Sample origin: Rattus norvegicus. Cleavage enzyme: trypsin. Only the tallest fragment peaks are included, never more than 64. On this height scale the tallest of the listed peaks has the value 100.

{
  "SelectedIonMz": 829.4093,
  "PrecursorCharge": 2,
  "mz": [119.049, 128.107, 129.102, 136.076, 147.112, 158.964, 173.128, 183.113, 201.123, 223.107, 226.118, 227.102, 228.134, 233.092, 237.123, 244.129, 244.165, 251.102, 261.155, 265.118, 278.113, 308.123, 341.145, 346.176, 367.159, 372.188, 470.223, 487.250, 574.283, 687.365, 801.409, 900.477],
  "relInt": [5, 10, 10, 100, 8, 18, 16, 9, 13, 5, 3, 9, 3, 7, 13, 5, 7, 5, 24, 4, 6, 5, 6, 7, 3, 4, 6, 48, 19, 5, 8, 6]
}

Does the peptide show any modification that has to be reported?
None to report.

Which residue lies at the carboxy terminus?
Lysine [K].

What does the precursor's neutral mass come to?
Take the m/z, subtract 1.00728, multiply what remains by 2, and you get 1656.804 Da.

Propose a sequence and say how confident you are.
1. VTYSSGYVNLSPENK | secure

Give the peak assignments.
129.102 -> y1-H2O | 136.076 -> Y immonium | 147.112 -> y1 | 173.128 -> a2 | 183.113 -> b2-H2O | 201.123 -> b2 | 223.107 -> int. YS-CO | 227.102 -> int. PE | 228.134 -> int. NL | 233.092 -> int. YS-H2O | 237.123 -> int. TY-CO | 244.129 -> y2-NH3 | 251.102 -> int. YS | 261.155 -> y2 | 265.118 -> int. TY | 308.123 -> int. SGY | 341.145 -> int. PEN | 346.176 -> b3-H2O | 372.188 -> y3-H2O | 470.223 -> y4-NH3 | 487.250 -> y4 | 574.283 -> y5 | 687.365 -> y6 | 801.409 -> y7 | 900.477 -> y8

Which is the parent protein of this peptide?
Complement C5 (C5, P08650), residues 64 to 78.

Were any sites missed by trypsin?
None.

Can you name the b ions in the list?
b2.